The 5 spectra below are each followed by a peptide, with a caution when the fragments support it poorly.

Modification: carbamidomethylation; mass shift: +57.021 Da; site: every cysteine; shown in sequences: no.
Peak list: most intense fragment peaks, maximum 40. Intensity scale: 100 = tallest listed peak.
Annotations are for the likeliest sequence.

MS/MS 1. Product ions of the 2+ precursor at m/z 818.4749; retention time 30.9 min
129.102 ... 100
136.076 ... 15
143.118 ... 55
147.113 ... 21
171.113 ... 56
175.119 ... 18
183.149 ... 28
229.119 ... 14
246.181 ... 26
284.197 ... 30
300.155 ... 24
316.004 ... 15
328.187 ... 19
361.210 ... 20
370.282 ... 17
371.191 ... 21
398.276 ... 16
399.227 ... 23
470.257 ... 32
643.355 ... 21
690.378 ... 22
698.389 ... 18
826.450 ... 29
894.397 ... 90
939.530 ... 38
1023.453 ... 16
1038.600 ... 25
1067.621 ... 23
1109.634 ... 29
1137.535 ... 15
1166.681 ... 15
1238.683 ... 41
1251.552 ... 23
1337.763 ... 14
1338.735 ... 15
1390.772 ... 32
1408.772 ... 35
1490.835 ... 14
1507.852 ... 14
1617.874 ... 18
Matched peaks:
147.113  y1
246.181  y2
361.210  y3
698.389  y6
826.450  y7
939.530  y8
1038.600  y9
1109.634  y10
1238.683  y11
1337.763  y12
1408.772  y13
1507.852  y14
398.276  b4
1390.772  b13
129.102  y1-H2O
1490.835  y14-NH3
370.282  a4
284.197  AVI internal
300.155  AVE internal
328.187  LDV internal
371.191  AVEA internal
399.227  VAVE internal
Rank 1: KVAVEAVIQSHLDVK - 0.99
Bonds covered: 12 of 14
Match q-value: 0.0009
Source protein: Partner and localizer of BRCA2 (PALB2, Q86YC2)
Observed mass: 1634.935 Da
Order not shown by the fragments: S10-L12

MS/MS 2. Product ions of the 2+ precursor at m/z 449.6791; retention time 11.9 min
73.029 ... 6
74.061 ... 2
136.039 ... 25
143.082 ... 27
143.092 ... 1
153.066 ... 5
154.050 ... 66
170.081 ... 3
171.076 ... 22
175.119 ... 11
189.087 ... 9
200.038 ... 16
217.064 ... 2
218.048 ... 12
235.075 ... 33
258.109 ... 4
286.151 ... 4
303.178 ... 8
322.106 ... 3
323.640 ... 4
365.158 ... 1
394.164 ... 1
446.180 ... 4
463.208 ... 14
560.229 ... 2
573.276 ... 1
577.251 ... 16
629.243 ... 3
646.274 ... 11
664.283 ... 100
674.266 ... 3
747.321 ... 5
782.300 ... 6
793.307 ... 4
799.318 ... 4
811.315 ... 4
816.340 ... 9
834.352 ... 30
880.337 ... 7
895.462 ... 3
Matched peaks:
175.119  y1
303.178  y2
463.208  y3
577.251  y4
664.283  y5
811.315  y6
235.075  b2
322.106  b3
286.151  y2-NH3
446.180  y3-NH3
560.229  y4-NH3
646.274  y5-H2O
323.640  y5-H2O^2
747.321  y6-CH4SO
793.307  y6-H2O
171.076  b2-CH4SO
217.064  b2-H2O
258.109  b3-CH4SO
Rank 1: SM(ox)SNCQR - 0.99
Bonds covered: 6 of 6
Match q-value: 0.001
Source protein: Partner and localizer of BRCA2 (PALB2, Q86YC2)
Observed mass: 897.344 Da
Order not shown by the fragments: none

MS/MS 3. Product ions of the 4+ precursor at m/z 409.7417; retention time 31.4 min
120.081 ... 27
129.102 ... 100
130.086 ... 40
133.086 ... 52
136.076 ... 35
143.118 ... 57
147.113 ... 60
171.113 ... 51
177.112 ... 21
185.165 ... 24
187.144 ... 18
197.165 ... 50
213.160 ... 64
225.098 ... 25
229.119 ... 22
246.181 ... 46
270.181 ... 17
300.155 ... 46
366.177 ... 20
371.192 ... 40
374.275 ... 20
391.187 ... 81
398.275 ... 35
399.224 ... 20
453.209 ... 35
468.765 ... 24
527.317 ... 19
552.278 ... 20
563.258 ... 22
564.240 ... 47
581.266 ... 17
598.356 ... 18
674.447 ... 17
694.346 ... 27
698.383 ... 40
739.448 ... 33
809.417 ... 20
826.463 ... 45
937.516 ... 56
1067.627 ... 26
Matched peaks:
147.113  y1
374.275  y3
739.448  y6
1067.627  y9
171.113  b2
270.181  b3
399.224  b4
129.102  y1-H2O
130.086  y1-NH3
937.516  y8-NH3
468.765  y8-H2O^2
143.118  a2
300.155  AVE internal
366.177  HLD internal
371.192  AVEA internal
453.209  SHLD internal
Rank 1: VAVEAVIQSHLDVKK - 0.80; KVAVEAVIQSHLDVK - 0.20
Observed mass: 1634.938 Da

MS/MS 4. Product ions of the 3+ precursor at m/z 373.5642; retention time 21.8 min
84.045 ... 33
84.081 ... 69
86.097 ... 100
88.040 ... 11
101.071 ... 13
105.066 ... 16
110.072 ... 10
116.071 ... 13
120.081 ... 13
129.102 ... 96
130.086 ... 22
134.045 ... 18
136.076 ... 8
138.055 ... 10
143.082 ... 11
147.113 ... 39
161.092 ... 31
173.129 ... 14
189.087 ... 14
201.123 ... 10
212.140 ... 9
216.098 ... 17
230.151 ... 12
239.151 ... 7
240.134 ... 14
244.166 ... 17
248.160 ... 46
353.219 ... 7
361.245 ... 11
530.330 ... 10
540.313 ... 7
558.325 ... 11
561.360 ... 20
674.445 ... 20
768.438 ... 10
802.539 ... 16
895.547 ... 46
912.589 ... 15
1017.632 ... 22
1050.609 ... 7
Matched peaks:
147.113  y1
248.160  y2
361.245  y3
561.360  y5
674.445  y6
802.539  y7
1017.632  y9
189.087  b2
558.325  b5
129.102  y1-H2O
130.086  y1-NH3
230.151  y2-H2O
116.071  y2-NH3^2
912.589  y8-H2O
540.313  b5-H2O
161.092  a2
530.330  a5
173.129  LS-CO internal
201.123  LS internal
216.098  SQ internal
84.045  imm Q-NH3
84.081  imm K-NH3
86.097  imm L/I
101.071  imm Q
Rank 1: TSQKLLSLTK - 0.99
Bonds covered: 8 of 9
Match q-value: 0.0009
Source protein: Partner and localizer of BRCA2 (PALB2, Q86YC2)
Observed mass: 1117.671 Da
Order not shown by the fragments: L6-S7

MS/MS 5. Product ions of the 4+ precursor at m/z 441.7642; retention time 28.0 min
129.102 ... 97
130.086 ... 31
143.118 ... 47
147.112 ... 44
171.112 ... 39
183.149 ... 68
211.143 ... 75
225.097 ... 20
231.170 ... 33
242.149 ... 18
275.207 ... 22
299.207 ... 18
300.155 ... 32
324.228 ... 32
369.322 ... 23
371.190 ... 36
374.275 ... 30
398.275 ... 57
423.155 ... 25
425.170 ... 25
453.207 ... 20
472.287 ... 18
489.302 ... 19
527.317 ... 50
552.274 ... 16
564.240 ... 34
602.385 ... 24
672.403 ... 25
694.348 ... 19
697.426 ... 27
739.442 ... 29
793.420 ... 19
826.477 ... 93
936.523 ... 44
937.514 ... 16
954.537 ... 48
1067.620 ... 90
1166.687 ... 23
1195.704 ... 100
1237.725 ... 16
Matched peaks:
147.112  y1
275.207  y2
374.275  y3
489.302  y4
602.385  y5
739.442  y6
826.477  y7
954.537  y8
1067.620  y9
1166.687  y10
1237.725  y11
299.207  b3
398.275  b4
527.317  b5
697.426  b7
129.102  y1-H2O
130.086  y1-NH3
936.523  y8-H2O
937.514  y8-NH3
211.143  b2-NH3
143.118  VA-CO internal
171.112  VA internal
225.097  SH internal
242.149  IQ internal
300.155  AVE internal
371.190  AVEA internal
453.207  SHLD internal
Rank 1: KVAVEAVIQSHLDVKK - 0.99
Bonds covered: 13 of 15
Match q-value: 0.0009
Source protein: Partner and localizer of BRCA2 (PALB2, Q86YC2)
Observed mass: 1763.028 Da
Order not shown by the fragments: K1-A3

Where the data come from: The analysed material came from Homo sapiens. The digest was prepared with trypsin. Spectra from Q Exactive, fragmentation method HCD.